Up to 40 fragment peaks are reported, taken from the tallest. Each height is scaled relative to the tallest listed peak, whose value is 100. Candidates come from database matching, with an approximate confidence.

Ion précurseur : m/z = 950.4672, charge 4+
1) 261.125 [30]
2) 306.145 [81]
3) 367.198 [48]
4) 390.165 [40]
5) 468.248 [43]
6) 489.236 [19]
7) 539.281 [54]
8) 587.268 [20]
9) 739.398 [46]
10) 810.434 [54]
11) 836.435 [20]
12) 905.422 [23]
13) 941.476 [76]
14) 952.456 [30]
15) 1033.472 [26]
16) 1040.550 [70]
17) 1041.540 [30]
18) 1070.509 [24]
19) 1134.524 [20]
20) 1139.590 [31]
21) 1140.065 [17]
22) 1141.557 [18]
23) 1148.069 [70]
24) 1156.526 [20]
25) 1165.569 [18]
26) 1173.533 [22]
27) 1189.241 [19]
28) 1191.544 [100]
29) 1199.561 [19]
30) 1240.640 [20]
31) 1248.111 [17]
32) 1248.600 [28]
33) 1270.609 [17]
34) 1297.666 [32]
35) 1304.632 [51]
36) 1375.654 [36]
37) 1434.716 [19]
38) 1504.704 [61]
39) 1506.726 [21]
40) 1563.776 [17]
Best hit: AYAYAVEHGATGIAEPYEVKDEHGTVVMASIATYGK
Confidence: 0.99
Modified residues: none; Monoisotopic mass: 3797.8247 Da; Mass error: +3.9 ppm; Intensity explained: 76%; Neutral mass: 3797.840 Da; Order not fixed by the main ion series: A1-A3, Y4-H8, G9-A10, P16-D21, E22-H23, T25-V26, S30-I31, Y34-K36
Fragment matches: 367.198 is y(3) | 468.248 is y(4) | 539.281 is y(5) | 739.398 is y(7) | 810.434 is y(8) | 941.476 is y(9) | 1040.550 is y(10) | 1240.640 is y(12) | 1297.666 is y(13) | 1563.776 is y(15) | 1148.069 is y(21)(2+) | 1248.111 is y(23)(2+) | 306.145 is b(3) | 905.422 is b(8) | 1033.472 is b(10) | 1134.524 is b(11) | 1191.544 is b(12) | 1304.632 is b(13) | 1375.654 is b(14) | 1504.704 is b(15) | 1173.533 is b(12)-H2O | 587.268 is b(12)-H2O(2+) | 261.125 is internal PY | 390.165 is internal EPY | 489.236 is internal PYEV

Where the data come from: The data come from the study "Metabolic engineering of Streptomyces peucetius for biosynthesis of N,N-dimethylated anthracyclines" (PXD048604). Sample source (organism): Streptomyces peucetius subsp. caesius. Digestion: trypsin. Fragmentation was carried out by HCD, with Q Exactive HF as the instrument.